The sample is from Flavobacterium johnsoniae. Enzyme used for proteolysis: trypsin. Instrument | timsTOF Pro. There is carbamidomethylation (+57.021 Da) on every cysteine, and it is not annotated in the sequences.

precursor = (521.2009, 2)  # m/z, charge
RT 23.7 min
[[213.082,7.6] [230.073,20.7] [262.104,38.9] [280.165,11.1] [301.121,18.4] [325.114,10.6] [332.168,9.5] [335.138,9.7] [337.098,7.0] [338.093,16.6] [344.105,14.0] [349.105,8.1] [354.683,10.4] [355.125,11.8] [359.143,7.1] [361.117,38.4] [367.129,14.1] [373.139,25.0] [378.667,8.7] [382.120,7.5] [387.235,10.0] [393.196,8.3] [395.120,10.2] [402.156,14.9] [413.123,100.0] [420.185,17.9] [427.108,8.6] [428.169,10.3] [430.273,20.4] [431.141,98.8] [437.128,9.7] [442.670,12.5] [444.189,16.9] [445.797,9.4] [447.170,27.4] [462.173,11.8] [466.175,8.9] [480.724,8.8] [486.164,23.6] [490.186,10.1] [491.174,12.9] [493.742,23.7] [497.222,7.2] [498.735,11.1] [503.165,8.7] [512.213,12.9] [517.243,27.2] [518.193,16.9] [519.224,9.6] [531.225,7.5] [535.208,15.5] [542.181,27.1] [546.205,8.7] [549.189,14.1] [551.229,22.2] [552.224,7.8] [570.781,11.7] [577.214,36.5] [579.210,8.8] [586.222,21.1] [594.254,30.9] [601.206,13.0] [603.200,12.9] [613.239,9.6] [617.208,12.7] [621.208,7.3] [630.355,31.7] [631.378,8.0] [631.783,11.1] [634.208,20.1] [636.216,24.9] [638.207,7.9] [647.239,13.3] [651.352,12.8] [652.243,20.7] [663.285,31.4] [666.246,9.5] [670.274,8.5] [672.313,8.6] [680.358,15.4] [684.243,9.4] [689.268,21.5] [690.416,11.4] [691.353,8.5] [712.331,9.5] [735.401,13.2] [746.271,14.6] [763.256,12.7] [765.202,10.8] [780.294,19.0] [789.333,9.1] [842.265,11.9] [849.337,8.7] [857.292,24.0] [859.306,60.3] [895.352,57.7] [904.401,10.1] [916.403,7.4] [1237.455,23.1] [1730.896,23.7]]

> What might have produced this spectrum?
DNMSFGQNE (confidence 0.95)

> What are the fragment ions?
b2 230.073
y2 262.104
b3 361.117
y3-NH3 373.139
b5-H2O 577.214
y5 594.254
b6 652.243
y6-H2O 663.285
b7 780.294

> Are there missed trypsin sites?
No.

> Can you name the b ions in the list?
b2, b3, b6 and b7.